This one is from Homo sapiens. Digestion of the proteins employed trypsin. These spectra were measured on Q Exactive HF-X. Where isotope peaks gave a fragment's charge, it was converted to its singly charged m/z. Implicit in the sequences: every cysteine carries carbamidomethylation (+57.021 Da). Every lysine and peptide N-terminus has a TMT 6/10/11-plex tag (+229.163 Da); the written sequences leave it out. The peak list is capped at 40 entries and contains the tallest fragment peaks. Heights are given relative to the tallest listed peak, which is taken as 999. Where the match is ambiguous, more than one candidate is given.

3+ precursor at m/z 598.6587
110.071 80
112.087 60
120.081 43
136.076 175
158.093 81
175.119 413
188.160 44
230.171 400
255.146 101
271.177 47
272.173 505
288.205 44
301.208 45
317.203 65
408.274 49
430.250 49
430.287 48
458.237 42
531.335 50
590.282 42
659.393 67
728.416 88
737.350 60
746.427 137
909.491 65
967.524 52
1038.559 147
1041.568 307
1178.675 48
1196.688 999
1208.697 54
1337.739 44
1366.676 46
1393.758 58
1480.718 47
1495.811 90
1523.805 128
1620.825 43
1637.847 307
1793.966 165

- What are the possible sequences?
    AECFIKEGEPR (confident)

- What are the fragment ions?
  112.087 [R-NH3 immonium] | 120.081 [F immonium] | 158.093 [y(1)-NH3] | 175.119 [y(1)] | 230.171 [whole tag] | 255.146 [y(2)-NH3] | 272.173 [y(2)] | 301.208 [b(1)] | 430.250 [b(2)] | 458.237 [y(4)] | 590.282 [b(3)] | 737.350 [b(4)] | 1393.758 [b(8)] | 1793.966 [p]

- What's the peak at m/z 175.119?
  m/z 175.119 = y(1); the last residue (R), charge 1+.

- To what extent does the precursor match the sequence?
  m/z (calc) = 598.6589; error = -0.3 ppm.

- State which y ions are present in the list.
  y1, y2 and y4.